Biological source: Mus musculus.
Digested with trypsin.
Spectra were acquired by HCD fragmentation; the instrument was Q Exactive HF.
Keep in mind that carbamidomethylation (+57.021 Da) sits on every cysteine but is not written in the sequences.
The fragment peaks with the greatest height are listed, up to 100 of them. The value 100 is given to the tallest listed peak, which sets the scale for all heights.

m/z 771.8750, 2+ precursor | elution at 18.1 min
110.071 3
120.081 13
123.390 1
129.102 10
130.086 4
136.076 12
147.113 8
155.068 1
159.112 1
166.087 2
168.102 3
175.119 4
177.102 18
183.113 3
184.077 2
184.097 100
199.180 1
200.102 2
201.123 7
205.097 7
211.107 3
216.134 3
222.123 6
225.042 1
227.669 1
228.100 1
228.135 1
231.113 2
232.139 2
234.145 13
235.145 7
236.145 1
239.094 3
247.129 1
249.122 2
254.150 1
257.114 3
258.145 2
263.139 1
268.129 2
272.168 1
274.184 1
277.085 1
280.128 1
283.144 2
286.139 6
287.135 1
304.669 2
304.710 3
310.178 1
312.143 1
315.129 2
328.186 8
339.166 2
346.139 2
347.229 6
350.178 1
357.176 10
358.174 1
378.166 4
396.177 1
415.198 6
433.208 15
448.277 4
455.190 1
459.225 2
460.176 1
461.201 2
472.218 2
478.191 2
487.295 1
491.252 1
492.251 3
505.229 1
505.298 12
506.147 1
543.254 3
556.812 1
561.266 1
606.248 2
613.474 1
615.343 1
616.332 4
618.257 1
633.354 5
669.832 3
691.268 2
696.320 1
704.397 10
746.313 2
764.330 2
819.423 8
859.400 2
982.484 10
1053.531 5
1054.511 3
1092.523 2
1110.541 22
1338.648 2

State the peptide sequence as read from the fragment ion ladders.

For precursor m/z 771.8750 and charge 2+: neutral mass 1541.735 Da.

For the y series, read from the C-terminus and start from water plus a proton (19.018):
y1 147.113: +128.095 = K
y2 234.145: +87.032 = S
y3 347.229: +113.084 = L/I
y4 448.277: +101.048 = T
y5 505.298: +57.021 = G
y6 633.354: +128.056 = Q
y7 704.397: +71.043 = A
y8 819.423: +115.026 = D
y9 982.484: +163.061 = Y
y10 1053.531: +71.047 = A
y11 1110.541: +57.010 = G
y? 1338.648: +228.107 = a gap that may be D + L/I, or E + V, or M + P (this step gives no order)
Whole peptide (MH+) minus the last y ion: 204.09 = a gap that may be F + G (this step gives no order)

b series (read from the N-terminus; start 1.007, a proton):
b2 205.097: +204.090 = a gap that may be F + G (this step gives no order)
b? 433.208: +228.111 = a gap that may be D + L/I, or E + V, or M + P (this step gives no order)
b? 561.266: +128.058 = a gap that may be Q, or A + G (this step gives no order)

Result: [204.090][228.111]GAYDAQGTLSK, incomplete where a mass is shown. Any L could be I.

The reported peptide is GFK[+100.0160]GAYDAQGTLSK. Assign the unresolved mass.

204.090 Da is GF, whose residues add up to 204.090.
228.111 Da is K[+100.0160], whose residues add up to 228.111.
Whole peptide: calculated 1541.736 Da, measured 1541.735.

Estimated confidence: 99%
Fragment ions: {"imm F": 120.081, "y1-H2O": 129.102, "y1-NH3": 130.086, "imm Y": 136.076, "y1": 147.113, "a2": 177.102, "internal LS-H2O": 183.113, "internal AQ": 200.102, "internal LS": 201.123, "b2": 205.097, "y2-H2O": 216.134, "y2": 234.145, "internal K[+100.0160]G-CO": 258.145, "internal K[+100.0160]G": 286.139, "internal QGT": 287.135, "internal DAQ": 315.129, "y3": 347.229, "internal K[+100.0160]GA": 357.176, "internal AQGT": 358.174, "b3-H2O": 415.198, "b3": 433.208, "y4": 448.277, "b4-H2O": 472.218, "internal YDAQ": 478.191, "y5": 505.298, "b5-H2O": 543.254, "b5": 561.266, "y6-H2O": 615.343, "y6-NH3": 616.332, "y6": 633.354, "y12(2+)": 669.832, "y7": 704.397, "y8": 819.423, "y9": 982.484, "y10": 1053.531, "y11-H2O": 1092.523, "y11": 1110.541, "y12": 1338.648}